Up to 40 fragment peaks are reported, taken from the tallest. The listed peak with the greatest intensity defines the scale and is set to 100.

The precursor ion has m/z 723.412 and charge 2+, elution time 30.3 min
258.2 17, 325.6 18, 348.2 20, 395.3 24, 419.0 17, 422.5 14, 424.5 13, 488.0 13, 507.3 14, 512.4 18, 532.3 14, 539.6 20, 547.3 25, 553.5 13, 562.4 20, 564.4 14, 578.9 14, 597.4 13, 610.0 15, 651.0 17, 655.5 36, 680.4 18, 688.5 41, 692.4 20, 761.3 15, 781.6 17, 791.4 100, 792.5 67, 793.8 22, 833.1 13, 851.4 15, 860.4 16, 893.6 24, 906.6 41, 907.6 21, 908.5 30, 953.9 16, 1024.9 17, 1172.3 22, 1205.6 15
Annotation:
mz,ion
422.5,y3 +FQK
564.4,y5 +AA
791.4,y7 +LN
906.6,y8 +N[+0.9840]
553.5,y10^2 +AQ
655.5,b6
953.9,b9 +LNA
1024.9,b10 +A
258.2,y2-NH3
547.3,y5-NH3
395.3,b4-NH3
512.4,a5
907.6,y8 M+1
Peptide: KLVAQN[+0.9840]LNAAFQK
Posterior probability: 95%
Alternatives: none close
Theoretical neutral mass: 1444.8038 Da; Backbone bonds with an ion: 6 of 12; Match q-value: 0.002; Protein: Protein transporter, outer bacterial membrane secretin (Secretin) family (MXAN_3106, Q1D7R4); Protein positions: 163-175; Order not fixed by the main ion series: K1-V3, A4-Q5, L7-N8, F11-K13

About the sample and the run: Experimental condition: organism: Myxococcus xanthus; strain: DK1622; material: cell envelope. Proteolysis was carried out with trypsin. The instrument was LTQ Orbitrap Elite, and the fragmentation method was CID. The fragment scans are low resolution (about ±0.5 m/z).